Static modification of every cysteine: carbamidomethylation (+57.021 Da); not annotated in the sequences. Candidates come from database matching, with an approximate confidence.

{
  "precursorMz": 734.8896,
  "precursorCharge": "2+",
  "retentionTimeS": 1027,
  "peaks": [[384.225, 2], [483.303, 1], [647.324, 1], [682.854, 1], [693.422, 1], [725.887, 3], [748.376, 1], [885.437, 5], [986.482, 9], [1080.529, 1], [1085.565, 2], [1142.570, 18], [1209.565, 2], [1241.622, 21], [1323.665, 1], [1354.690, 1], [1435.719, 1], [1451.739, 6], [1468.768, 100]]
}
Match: NLVGVTHTEEELK, secure
Molecular formula: C63H105N17O23
Calculated monoisotopic mass: 1467.7569 Da
Precursor error: +5.3 ppm
Matched intensity: 93%
Precursor neutral mass: 1467.765 Da
Order taken from the database: N1-L2, L12-K13
Ions assigned: 384.225 b4+; 647.324 y5+; 725.887 precursor-H2O++; 748.376 y6+; 885.437 y7+; 986.482 y8+; 1080.529 b10+; 1085.565 y9+; 1142.570 y10+; 1209.565 b11+; 1241.622 y11+; 1468.768 precursor+

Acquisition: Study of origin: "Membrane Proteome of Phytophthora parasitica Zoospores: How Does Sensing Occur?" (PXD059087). The sample was prepared from Phytophthora nicotianae. Conditions of this sample: material: zoospore flagella membrane fraction; time: zoospore stage; medium: V8 liquid medium, then 2% water agar for 7 days, zoospores released in water; extract: membrane-enriched (Mem-PER), SDS-PAGE gel band in-gel tryptic digest. Peptides were produced with trypsin as the protease. Measured on timsTOF Pro.